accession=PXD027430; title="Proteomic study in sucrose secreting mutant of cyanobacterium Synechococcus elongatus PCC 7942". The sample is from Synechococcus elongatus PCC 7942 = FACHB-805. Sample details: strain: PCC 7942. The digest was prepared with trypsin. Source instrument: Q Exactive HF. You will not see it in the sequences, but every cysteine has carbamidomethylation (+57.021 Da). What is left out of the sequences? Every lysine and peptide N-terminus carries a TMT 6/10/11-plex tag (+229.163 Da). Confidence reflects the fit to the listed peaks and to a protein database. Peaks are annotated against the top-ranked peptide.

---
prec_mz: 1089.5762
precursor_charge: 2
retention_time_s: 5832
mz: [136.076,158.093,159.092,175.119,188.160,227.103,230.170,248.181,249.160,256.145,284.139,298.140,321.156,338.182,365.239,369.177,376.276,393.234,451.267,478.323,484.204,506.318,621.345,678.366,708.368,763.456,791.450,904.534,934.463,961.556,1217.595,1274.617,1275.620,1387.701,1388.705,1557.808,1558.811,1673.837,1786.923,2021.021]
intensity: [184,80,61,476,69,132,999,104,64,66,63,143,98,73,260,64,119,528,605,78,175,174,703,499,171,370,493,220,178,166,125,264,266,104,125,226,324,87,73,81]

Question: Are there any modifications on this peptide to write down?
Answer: Modifications to report: none.

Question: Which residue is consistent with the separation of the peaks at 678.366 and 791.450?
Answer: Subtraction gives 113.084, which matches the residue mass of leucine or isoleucine (L/I) (113.084).

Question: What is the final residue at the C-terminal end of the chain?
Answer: R, that is, arginine.

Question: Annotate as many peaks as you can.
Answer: imm Y (136.076); y1-NH3 (158.093); imm W (159.092); y1 (175.119); internal PE (227.103); whole tag (230.170); internal PW-CO (256.145); internal PW (284.139); internal PEA (298.140); y2-NH3 (321.156); y2 (338.182); a1 (365.239); internal PEAA (369.177); b1 (393.234); y3 (451.267); a2 (478.323); internal PEAAD (484.204); b2 (506.318); b3 (621.345); b4 (678.366); y6 (708.368); a5 (763.456); b5 (791.450); b6 (904.534); y8 (934.463); b7 (961.556); y10 (1217.595); y11 (1274.617); y11 13C (1275.620); y12 (1387.701); y12 13C (1388.705); y14 (1557.808); y14 13C (1558.811)

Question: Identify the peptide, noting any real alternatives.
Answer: YLDGLIGPWPEAADLYR
ID confidence: 99%

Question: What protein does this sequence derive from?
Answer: Probable peptidase (Synpcc7942_2053, Q31LI6), residues 530 to 546; it is shared, with other genes numbering 1.

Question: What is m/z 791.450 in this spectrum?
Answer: The ion b5 accounts for m/z 791.450: the first 5 residues (YLDGL), charge 1+.

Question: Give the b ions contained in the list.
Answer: b1, b2, b3, b4, b5, b6 and b7.

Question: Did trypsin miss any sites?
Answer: There are none.